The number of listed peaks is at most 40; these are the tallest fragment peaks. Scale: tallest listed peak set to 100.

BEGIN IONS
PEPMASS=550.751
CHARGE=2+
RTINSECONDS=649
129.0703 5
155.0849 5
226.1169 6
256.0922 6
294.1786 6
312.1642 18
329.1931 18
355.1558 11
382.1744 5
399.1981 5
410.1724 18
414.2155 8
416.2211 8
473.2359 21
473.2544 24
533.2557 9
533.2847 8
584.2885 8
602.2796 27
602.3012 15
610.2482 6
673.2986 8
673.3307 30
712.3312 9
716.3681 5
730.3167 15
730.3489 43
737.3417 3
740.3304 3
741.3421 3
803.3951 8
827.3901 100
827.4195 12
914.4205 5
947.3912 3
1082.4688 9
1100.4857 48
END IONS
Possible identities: {"EGSPGAEGSPGR": "99%"}
Modified residues: none
Cleavages seen: 8 of 11
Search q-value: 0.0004
Protein's organism: Mus musculus
Neutral mass: 1099.487 Da
Fragment matches: y9 (827.39), precursor (1100.49), y8 (730.35), y7 (673.33), y6 (602.28), y5 (473.25), y3-NH3 (312.16), y3 (329.19), b5-H2O (410.17), y8-H2O (712.33), y6-H2O (584.29), y4 (416.22), b3-H2O (256.09), PGA internal (226.12), b7-H2O (610.25), y4-NH3 (399.20), y10 (914.42)

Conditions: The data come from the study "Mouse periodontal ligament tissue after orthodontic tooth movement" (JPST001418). The origin of the sample is Mus musculus. Recorded for this sample: strain: C57BL/6J; material: periodontal ligament, distal side (tension); treatment: orthodontic tooth movement (Ni-Ti coil spring, 25 gf); time: 14 days. The digesting enzyme was trypsin. The spectra were recorded on TripleTOF 5600.